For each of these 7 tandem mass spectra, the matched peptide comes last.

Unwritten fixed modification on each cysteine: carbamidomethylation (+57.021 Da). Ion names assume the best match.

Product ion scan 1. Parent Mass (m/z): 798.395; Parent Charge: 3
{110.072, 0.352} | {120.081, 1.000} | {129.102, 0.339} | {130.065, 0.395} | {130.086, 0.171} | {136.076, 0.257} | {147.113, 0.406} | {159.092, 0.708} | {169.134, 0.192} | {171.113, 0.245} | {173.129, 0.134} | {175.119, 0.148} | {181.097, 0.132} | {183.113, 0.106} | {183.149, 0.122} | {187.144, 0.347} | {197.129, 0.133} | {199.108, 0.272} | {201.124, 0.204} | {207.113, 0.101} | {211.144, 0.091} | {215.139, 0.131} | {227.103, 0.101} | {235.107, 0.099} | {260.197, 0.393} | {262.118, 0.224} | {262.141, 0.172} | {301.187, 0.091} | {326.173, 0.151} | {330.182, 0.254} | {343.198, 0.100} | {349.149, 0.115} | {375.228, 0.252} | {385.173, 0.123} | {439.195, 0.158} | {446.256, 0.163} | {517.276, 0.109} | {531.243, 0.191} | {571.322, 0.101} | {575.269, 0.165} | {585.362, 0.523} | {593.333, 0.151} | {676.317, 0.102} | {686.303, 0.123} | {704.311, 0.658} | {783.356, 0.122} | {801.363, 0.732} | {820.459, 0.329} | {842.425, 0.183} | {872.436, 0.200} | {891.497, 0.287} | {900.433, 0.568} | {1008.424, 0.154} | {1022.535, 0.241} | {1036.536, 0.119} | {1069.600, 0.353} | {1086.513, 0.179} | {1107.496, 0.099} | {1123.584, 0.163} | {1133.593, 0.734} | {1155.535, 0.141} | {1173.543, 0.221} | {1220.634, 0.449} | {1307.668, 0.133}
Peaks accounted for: immonium F at 120.081; b7 at 801.363; immonium W at 159.092; b6 at 704.311; b8 at 900.433; y12 at 1220.634; y1 at 147.113; immonium H at 110.072; y1-H2O at 129.102; y8 at 820.459; y9 at 891.497; internal PT at 199.108; y3 at 375.228; internal GL at 171.113; y10 at 1022.535; b10 at 1173.543; a8 at 872.436; internal PV-CO at 169.134; b9 at 1086.513; y2 at 262.141; y1-NH3 at 130.086; b5 at 575.269; y4 at 446.256; y11 at 1123.584; internal HTAE at 439.195; internal EPV at 326.173; y5 at 593.333; b10-H2O at 1155.535; y13 at 1307.668; internal PV at 197.129; internal PT-H2O at 181.097; b6-H2O at 686.303; b3-H2O at 385.173; b7-H2O at 783.356; a6 at 676.317; internal EP at 227.103
Putative peptide: HQHTAEPVWSPTMAGGLFAIDK
Confidence: 0.99
Close rivals: none

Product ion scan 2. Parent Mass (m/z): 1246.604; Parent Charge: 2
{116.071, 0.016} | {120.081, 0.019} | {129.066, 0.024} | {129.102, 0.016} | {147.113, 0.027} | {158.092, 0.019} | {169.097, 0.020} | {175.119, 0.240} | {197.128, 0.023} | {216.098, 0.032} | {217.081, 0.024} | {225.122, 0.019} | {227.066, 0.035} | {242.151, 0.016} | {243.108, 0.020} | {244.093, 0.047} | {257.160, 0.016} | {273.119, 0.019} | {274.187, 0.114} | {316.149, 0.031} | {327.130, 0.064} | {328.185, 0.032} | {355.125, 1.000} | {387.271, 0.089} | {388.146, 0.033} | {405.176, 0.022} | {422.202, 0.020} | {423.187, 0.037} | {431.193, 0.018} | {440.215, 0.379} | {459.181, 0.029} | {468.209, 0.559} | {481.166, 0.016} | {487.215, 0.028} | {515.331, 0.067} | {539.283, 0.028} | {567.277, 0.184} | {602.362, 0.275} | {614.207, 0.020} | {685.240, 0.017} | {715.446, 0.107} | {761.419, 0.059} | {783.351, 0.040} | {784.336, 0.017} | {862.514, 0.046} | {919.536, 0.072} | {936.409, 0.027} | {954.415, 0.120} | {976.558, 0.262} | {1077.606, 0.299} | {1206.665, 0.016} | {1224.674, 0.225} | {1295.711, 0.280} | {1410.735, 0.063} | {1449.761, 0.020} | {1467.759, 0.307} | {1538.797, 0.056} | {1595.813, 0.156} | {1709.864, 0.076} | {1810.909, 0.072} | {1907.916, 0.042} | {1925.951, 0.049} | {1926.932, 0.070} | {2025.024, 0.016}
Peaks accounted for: b3 at 355.125; b4 at 468.209; a4 at 440.215; y14 at 1467.759; y10 at 1077.606; y12 at 1295.711; y5 at 602.362; y9 at 976.558; y1 at 175.119; y11 at 1224.674; b5 at 567.277; y16 at 1595.813; b9 at 954.415; y2 at 274.187; y6 at 715.446; y3 at 387.271; y17 at 1709.864; y8 at 919.536; y18 at 1810.909; y4 at 515.331; a3 at 327.130; y13 at 1410.735; y15 at 1538.797; y19 at 1925.951; internal DQ at 244.093; y7 at 862.514; y19-H2O at 1907.916; b7 at 783.351; b2 at 227.066; internal DTNG at 388.146; internal IVD at 328.185; internal TN at 216.098; internal VDT at 316.149; a5 at 539.283; b9-H2O at 936.409; internal DT at 217.081; internal GA at 129.066; y14-H2O at 1449.761; internal NGA at 243.108; immonium F at 120.081; internal TNG at 273.119; y1-NH3 at 158.092; y2-NH3 at 257.160; y11-H2O at 1206.665; internal QI at 242.151
Putative peptide: (-17.03)-QDQIVDTNGAGDAFTGGFISQIVR
Confidence: 0.99
Close rivals: none

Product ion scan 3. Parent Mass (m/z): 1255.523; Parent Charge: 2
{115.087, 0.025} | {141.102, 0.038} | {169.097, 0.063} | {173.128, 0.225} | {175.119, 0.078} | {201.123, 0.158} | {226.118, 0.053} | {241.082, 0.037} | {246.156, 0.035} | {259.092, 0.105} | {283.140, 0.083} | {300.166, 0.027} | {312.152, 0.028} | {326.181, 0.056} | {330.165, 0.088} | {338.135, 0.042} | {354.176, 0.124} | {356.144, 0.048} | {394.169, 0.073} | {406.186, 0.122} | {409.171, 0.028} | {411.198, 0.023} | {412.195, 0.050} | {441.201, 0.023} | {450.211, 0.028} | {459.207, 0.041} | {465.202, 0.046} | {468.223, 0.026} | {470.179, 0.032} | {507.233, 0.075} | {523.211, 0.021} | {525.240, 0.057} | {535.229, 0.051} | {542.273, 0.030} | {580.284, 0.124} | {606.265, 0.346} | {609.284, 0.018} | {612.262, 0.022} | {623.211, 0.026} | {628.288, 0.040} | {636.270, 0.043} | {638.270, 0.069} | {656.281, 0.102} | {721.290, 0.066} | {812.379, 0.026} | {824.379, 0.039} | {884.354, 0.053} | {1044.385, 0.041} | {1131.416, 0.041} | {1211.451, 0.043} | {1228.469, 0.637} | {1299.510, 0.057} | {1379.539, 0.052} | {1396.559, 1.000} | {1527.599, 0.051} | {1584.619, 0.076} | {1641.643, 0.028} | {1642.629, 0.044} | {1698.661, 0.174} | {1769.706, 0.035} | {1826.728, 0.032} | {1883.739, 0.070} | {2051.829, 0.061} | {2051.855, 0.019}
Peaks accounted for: y12 at 1396.559; y10 at 1228.469; y5 at 606.265; a2 at 173.128; y16 at 1698.661; b2 at 201.123; internal PAGGA at 354.176; y3 at 406.186; internal EE at 259.092; b3 at 330.165; internal PAGG at 283.140; y1 at 175.119; y14 at 1584.619; y19 at 1883.739; y6 at 721.290; internal PA at 169.097; y21 at 2051.829; y11 at 1299.510; y7 at 884.354; internal PAG at 226.118; y12-NH3 at 1379.539; y4 at 535.229; y13 at 1527.599; internal EEP at 356.144; y10-NH3 at 1211.451; internal EEP-H2O at 338.135; b4 at 459.207; y8 at 1044.385; y9 at 1131.416; internal PA-CO at 141.102; internal EE-H2O at 241.082; y17 at 1769.706; y2 at 246.156; y18 at 1826.728; b3-H2O at 312.152; y15 at 1641.643; b9 at 812.379; internal PSCYD at 623.211; internal PAGGAG at 411.198; b4-H2O at 441.201; b6-H2O at 609.284
Putative peptide: SIEEPAGGAGGGMPAPSCYDAECAR
Confidence: 0.99
Close rivals: none

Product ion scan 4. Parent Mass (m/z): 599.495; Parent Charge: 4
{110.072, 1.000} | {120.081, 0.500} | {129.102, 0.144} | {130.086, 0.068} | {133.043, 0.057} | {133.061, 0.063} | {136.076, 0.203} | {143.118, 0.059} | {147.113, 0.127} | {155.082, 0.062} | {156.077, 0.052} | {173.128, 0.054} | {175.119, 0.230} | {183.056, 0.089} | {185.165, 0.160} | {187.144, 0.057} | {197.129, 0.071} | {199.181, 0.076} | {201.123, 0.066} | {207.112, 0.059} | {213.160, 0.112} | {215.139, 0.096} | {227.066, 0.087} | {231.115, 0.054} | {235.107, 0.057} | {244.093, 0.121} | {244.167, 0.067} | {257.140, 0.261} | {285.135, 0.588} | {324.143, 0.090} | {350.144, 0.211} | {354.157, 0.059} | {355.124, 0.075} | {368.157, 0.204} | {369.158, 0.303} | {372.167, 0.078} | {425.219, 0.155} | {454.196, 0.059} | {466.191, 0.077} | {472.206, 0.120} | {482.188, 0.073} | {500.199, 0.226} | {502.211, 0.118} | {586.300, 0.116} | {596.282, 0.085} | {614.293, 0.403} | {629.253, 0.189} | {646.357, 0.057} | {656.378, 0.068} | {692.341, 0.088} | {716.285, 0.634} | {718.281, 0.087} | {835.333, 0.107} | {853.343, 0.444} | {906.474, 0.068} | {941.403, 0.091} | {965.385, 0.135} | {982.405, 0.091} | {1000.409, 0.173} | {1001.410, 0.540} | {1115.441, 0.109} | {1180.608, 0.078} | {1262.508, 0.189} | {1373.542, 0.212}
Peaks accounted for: immonium H at 110.072; y5 at 716.285; b2 at 285.135; immonium F at 120.081; y6 at 853.343; b5 at 614.293; a2 at 257.140; y1 at 175.119; y10-NH3 at 1373.542; immonium Y at 136.076; y9 at 1262.508; y4 at 629.253; y7 at 1000.409; b15^2 at 965.385; internal DQ at 244.093; a5 at 586.300; y8 at 1115.441; y6-H2O at 835.333; y7-H2O at 982.405; b8-CH4SO at 941.403; b5-H2O at 596.282; b3 at 372.167; y3 at 466.191; internal FS-CO at 207.112; b3-H2O at 354.157; immonium C(cam) at 133.043; internal FS at 235.107
Putative peptide: HFSEIM(+15.99)EDQFDFHSYCMR
Confidence: 0.99
Close rivals: none

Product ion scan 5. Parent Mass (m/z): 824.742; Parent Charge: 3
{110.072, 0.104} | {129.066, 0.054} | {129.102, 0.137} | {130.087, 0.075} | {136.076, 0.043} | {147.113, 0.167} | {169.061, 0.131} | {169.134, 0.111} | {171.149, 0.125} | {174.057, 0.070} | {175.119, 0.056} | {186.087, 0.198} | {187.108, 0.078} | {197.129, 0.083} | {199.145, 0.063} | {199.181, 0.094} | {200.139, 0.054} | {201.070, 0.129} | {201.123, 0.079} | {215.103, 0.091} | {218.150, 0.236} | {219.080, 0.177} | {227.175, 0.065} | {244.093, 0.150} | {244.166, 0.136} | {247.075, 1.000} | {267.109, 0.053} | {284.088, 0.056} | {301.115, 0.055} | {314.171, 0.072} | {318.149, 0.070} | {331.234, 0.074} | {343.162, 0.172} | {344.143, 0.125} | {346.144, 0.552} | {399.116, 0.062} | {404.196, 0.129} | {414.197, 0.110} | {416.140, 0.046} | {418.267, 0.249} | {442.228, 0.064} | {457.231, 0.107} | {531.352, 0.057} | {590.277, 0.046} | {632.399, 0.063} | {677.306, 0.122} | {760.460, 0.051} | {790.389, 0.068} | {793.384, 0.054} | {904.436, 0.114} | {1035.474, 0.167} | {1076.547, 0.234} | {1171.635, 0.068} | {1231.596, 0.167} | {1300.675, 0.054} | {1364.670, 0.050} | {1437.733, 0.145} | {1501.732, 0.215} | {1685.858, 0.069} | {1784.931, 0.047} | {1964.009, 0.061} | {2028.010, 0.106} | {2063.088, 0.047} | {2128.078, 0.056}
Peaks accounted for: b2 at 247.075; b3 at 346.144; y4 at 418.267; y2 at 218.150; y13 at 1501.732; a2 at 219.080; internal VDQ at 343.162; y1 at 147.113; internal DQ at 244.093; y13-CH4SO at 1437.733; y1-H2O at 129.102; internal VV-CO at 171.149; internal DQVA at 414.197; y18 at 2028.010; immonium H at 110.072; internal DV at 215.103; y2-NH3 at 201.123; internal DV-CO at 187.108; y1-NH3 at 130.087; y3 at 331.234; internal DVV at 314.171; a3 at 318.149; y15 at 1685.858; y11-CH4SO at 1171.635; internal VVDQ at 442.228; y6 at 632.399; internal VV at 199.145; y18-CH4SO at 1964.009; y5 at 531.352; y12-CH4SO at 1300.675; y2-H2O at 200.139; internal HE at 267.109; y7 at 760.460; y12 at 1364.670; y19-CH4SO at 2063.088; y16 at 1784.931
Putative peptide: MDVVDQVAIHEAM(+15.99)EQQTISIAK
Confidence: 0.99
Close rivals: none

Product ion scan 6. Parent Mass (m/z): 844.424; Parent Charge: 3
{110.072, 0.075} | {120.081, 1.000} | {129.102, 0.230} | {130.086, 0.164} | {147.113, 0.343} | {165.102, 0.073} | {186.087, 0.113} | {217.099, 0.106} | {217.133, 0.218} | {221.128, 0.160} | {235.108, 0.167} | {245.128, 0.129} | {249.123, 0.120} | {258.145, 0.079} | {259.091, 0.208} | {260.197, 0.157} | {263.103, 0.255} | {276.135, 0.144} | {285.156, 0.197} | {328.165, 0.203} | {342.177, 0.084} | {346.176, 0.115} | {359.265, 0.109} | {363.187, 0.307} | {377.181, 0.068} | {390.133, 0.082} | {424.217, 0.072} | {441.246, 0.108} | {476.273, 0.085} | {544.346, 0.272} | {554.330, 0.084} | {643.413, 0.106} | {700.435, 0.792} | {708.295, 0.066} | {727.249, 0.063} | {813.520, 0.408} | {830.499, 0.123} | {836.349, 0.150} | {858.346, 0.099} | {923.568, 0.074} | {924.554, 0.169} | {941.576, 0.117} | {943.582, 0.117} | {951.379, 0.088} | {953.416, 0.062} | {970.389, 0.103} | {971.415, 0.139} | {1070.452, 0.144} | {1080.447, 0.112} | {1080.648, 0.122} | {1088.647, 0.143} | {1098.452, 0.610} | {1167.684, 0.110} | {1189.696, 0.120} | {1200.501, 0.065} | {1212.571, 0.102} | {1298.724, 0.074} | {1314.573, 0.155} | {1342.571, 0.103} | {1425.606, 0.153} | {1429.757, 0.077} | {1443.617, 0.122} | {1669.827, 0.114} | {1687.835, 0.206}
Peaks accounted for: immonium F at 120.081; y7 at 700.435; b9 at 1098.452; y8 at 813.520; y1 at 147.113; y5 at 544.346; b2 at 263.103; y1-H2O at 129.102; internal PF-CO at 217.133; internal PFT-H2O at 328.165; internal VGQ at 285.156; y9-NH3 at 924.554; a2 at 235.108; y1-NH3 at 130.086; internal FT-CO at 221.128; y2 at 260.197; a11 at 1314.573; b12-H2O at 1425.606; internal FQ at 276.135; a9 at 1070.452; y10 at 1088.647; internal PF at 245.128; b12 at 1443.617; y11 at 1189.696; internal FT at 249.123; y9 at 941.576; internal PFT at 346.176; internal GQ at 186.087; b9-H2O at 1080.447; y3 at 359.265; y6 at 643.413; b11 at 1342.571; b8 at 970.389; internal GVGQ at 342.177; internal TFQ at 377.181
Putative peptide: FDSSFDRDQPFTFQIGVGQVIK
Confidence: 0.99
Close rivals: none

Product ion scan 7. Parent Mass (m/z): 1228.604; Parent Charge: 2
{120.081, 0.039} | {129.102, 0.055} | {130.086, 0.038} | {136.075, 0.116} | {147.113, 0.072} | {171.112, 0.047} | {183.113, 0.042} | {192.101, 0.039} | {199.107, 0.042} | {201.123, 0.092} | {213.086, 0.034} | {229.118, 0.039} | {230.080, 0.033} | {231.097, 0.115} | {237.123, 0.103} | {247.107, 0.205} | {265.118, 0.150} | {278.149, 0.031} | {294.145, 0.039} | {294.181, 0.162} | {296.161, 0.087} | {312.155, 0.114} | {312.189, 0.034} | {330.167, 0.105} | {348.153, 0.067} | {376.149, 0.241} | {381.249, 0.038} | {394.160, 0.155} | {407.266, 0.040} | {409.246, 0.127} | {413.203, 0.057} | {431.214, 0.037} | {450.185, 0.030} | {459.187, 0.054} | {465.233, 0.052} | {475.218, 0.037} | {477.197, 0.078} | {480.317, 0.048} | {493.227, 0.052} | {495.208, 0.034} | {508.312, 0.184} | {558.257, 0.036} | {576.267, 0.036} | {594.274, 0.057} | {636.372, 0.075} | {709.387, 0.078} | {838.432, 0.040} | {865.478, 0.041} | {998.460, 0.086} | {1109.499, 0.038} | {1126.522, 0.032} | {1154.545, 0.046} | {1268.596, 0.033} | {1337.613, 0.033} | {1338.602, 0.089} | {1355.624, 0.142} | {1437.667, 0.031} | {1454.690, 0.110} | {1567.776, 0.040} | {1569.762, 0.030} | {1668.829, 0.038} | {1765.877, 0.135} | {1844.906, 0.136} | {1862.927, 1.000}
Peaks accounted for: y17 at 1862.927; b3-H2O at 376.149; b2-H2O at 247.107; y4 at 508.312; y2 at 294.181; b3 at 394.160; b2 at 265.118; y12 at 1355.624; y17-H2O at 1844.906; y16 at 1765.877; internal PPTL at 409.246; immonium Y at 136.075; internal TE at 231.097; internal TEV-H2O at 312.155; y13 at 1454.690; internal TEV at 330.167; a2 at 237.123; internal VT at 201.123; y12-NH3 at 1338.602; internal TPP at 296.161; y9 at 998.460; y7 at 709.387; internal PPTLVQ at 636.372; y1 at 147.113; b5 at 594.274; y1-H2O at 129.102; b4 at 493.227; a4 at 465.233; internal TP-CO at 171.112; internal VT-H2O at 183.113; internal TP at 199.107; y14 at 1567.776; y3 at 407.266; y8 at 838.432; immonium F at 120.081; internal EV at 229.118; y10-NH3 at 1109.499; y15 at 1668.829; y1-NH3 at 130.086; b4-H2O at 475.218; internal TEVT at 431.214; b5-H2O at 576.267; internal TE-H2O at 213.086; internal PTL at 312.189; y12-H2O at 1337.613; y10 at 1126.522; y13-NH3 at 1437.667; internal TPP-H2O at 278.149
Putative peptide: YTEVTPPTLVQTQCEGGSTLFK
Confidence: 0.99
Close rivals: none

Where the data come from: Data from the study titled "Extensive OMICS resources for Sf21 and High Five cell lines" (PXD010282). Species listed for the study: Spodoptera frugiperda and Trichoplusia ni. The peptides come from proteins digested with trypsin. Charge deconvolution was applied to those fragments whose charge was readable.